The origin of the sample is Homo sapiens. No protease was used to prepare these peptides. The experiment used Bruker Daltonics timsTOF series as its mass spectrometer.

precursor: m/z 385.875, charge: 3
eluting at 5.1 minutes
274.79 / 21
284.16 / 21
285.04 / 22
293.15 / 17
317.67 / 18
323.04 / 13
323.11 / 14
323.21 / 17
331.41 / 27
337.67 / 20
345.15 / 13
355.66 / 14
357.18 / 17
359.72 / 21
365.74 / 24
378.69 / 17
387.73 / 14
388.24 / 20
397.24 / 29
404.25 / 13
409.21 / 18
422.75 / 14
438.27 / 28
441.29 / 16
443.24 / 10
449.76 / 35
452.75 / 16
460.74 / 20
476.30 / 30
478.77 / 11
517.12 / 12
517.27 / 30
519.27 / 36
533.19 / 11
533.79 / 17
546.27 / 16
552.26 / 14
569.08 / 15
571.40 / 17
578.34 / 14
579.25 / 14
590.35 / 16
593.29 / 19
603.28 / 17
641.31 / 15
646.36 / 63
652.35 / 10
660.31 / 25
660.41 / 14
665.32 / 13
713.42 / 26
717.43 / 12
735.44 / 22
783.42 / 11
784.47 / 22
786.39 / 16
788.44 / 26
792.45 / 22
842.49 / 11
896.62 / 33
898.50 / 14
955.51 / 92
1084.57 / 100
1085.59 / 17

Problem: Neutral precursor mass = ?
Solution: In daltons, 1154.603, from (m/z − 1.00728) × 3.

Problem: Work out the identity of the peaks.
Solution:
438.27 → y3 +KKY
713.42 → y5 +KF
784.47 → y6 +A
898.50 → y8 +GG
449.76 → y8²⁺
955.51 → y9 +G
1084.57 → y10 +E
293.15 → y2-NH3
533.79 → y10-H2O²⁺
478.77 → b10-H2O²⁺

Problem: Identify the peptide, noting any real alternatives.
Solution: AEGGGAKFKKY
Estimated confidence: very strong
Could also be: n/a

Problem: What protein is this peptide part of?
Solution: Elongation factor Tu, mitochondrial (TUFM, P49411), residues 85 to 95.

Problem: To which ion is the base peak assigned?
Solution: m/z 1084.57 is identified as y10, representing the last 10 residues (EGGGAKFKKY), charge 1+.